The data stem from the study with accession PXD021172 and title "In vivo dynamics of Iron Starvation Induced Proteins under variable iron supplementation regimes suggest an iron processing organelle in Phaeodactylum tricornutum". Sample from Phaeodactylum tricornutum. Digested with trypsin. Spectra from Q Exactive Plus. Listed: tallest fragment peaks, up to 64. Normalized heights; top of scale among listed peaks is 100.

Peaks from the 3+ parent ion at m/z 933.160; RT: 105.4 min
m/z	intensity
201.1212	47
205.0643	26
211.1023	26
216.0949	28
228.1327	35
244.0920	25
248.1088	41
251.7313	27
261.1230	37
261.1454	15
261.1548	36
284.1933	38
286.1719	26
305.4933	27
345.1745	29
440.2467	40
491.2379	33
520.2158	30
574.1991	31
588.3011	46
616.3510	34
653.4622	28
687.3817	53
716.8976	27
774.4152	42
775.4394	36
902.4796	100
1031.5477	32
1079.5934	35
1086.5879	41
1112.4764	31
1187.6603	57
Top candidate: TVGSIVVM[+15.9949]IDLVM[+15.9949]GYTAIQSAAIWAR
Estimated confidence: probable
PTMs: oxidation on M8 and oxidation on M13
Formula: C125H205N31O37S2
Calculated mass: 2796.4554 Da
Bond coverage: 9 of 25
Protein's organism: Phaeodactylum tricornutum
Observed mass: 2796.458 Da
Residues whose order the peaks leave open: T1-V2, G3-S4, I5-D10, L11-Y15, A17-I18, A22-R26
Assignments: [(201.1212, "b_2"), (205.0643, "internal M[+15.9949]G"), (216.0949, "internal QS"), (261.1230, "internal M[+15.9949]I"), (286.1719, "internal TAI"), (345.1745, "b_4"), (440.2467, "b_5-H2O"), (616.3510, "y_5"), (687.3817, "y_6"), (774.4152, "y_7"), (902.4796, "y_8"), (1031.5477, "b_10"), (1086.5879, "y_10"), (1187.6603, "y_11")]